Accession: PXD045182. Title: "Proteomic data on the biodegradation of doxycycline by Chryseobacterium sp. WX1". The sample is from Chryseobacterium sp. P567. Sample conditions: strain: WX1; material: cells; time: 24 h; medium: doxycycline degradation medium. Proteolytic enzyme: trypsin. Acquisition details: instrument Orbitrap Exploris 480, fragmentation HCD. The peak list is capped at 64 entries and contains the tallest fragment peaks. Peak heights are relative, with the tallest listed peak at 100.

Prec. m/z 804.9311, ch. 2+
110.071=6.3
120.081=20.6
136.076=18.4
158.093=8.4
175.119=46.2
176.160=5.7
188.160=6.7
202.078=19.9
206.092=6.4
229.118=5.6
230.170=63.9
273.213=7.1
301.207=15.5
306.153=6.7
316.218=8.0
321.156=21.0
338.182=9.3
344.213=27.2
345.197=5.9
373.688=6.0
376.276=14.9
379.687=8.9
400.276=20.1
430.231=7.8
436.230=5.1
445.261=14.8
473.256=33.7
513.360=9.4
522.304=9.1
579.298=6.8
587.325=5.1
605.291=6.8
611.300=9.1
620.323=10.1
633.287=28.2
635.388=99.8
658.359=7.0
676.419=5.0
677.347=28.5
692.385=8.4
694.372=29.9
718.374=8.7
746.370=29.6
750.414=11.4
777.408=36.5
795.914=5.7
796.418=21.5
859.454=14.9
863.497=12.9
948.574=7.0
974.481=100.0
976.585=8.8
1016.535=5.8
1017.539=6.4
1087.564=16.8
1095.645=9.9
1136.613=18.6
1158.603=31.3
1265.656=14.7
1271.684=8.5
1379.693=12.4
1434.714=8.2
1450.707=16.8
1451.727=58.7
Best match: [TMT6plex]-NEC[Carbamidomethyl]IIDIAIYR
Est. probability: 99%
PTMs: a TMT 6/10/11-plex tag on the N-terminus and carbamidomethylation on C3; Elemental formula: C68[13C]4H118N17[15N]O21S; Backbone bonds with an ion: 10 of 10; Precursor neutral mass: 1607.848 Da
Peaks accounted for: 175.119 = y_1, 338.182 = y_2, 522.304 = y_4, 635.388 = y_5, 750.414 = y_6, 863.497 = y_7, 976.585 = y_8, 1136.613 = y_9, 1265.656 = y_10, 344.213 = b_1, 473.256 = b_2, 633.287 = b_3, 746.370 = b_4, 859.454 = b_5, 974.481 = b_6, 1087.564 = b_7, 1158.603 = b_8, 1271.684 = b_9, 158.093 = y_1-NH3, 321.156 = y_2-NH3, 316.218 = a_1, 445.261 = a_2, 605.291 = a_3, 718.374 = a_4, 796.418 = precursor-NH3++, 229.118 = int ID, 136.076 = Imm-Y, 230.170 = tag ion